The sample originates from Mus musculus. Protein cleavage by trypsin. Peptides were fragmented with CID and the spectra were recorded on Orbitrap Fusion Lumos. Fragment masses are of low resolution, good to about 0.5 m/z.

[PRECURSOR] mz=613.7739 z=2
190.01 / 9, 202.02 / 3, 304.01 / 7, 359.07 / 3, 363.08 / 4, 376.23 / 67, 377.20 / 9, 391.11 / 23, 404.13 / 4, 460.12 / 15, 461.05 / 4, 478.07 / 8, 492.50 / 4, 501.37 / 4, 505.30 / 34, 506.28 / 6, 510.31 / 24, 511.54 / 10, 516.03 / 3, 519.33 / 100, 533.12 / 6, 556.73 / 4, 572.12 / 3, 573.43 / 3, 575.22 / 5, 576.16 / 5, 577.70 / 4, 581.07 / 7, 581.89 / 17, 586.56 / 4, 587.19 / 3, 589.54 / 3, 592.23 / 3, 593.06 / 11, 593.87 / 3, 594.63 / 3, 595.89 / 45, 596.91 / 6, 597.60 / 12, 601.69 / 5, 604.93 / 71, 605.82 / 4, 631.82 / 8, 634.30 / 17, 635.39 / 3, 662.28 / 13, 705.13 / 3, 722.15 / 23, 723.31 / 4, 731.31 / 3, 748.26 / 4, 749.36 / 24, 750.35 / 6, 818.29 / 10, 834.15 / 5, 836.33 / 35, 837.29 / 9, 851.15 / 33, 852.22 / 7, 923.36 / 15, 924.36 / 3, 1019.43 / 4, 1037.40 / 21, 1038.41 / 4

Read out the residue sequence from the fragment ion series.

The precursor, m/z 613.7739 with charge state 2+, has neutral mass 1225.533 Da.

y series, C-terminal residue first, counted from water plus a proton (19.018):
y1 376.23: +357.21 = K(+229.16)
y2 505.30: +129.07 = E
y3 634.30: +129.00 = E
y4 749.36: +115.06 = D
y5 836.33: +86.97 = S
y6 923.36: +87.03 = S
y7 1037.40: +114.04 = N
Subtracting the last y ion from MH+: 189.14 = a gap (residues unknown)

b ions read from the N-terminal end; the starting point is a proton (1.007):
b 190.01: +189.00 = a gap (residues unknown)
b 304.01: +114.00 = N
b 391.11: +87.10 = S
b 478.07: +86.96 = S
b 593.06: +114.99 = D
b 722.15: +129.09 = E
b 851.15: +129.00 = E
Interval from the last b ion to the full peptide (MH+ less H2O): 357.38 = K(+229.16)

From these steps alone: {189.00}NSSDEEK[TMT6plex].

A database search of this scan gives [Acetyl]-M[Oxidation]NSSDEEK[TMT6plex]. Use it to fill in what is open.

189.00: [Acetyl]-M[Oxidation], 189.046 by calculation
Peptide mass: 1225.534 Da (calculated).

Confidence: almost certain, 99%
Interpreted peaks: y1 (376.23) | y2 (505.30) | y3 (634.30) | y4 (749.36) | y5 (836.33) | y6 (923.36) | y7 (1037.40) | y7^2+ (519.33) | b1 (190.01) | b2 (304.01) | b3 (391.11) | b4 (478.07) | b5 (593.06) | b6 (722.15) | b7 (851.15) | y4-H2O (731.31) | y5-H2O (818.29) | y7-H2O (1019.43) | y7-H2O^2+ (510.31) | b4-H2O (460.12) | b6-NH3 (705.13) | b7-NH3 (834.15) | a3 (363.08) | p-H2O^2+ (604.93) | y1 isotope (377.20) | y2 isotope (506.28) | b5 isotope (593.87) | y3 isotope (635.39) | b6 isotope (723.31) | y4 isotope (750.35) | y5 isotope (837.29) | b7 isotope (852.22) | y6 isotope (924.36) | y7 isotope (1038.41)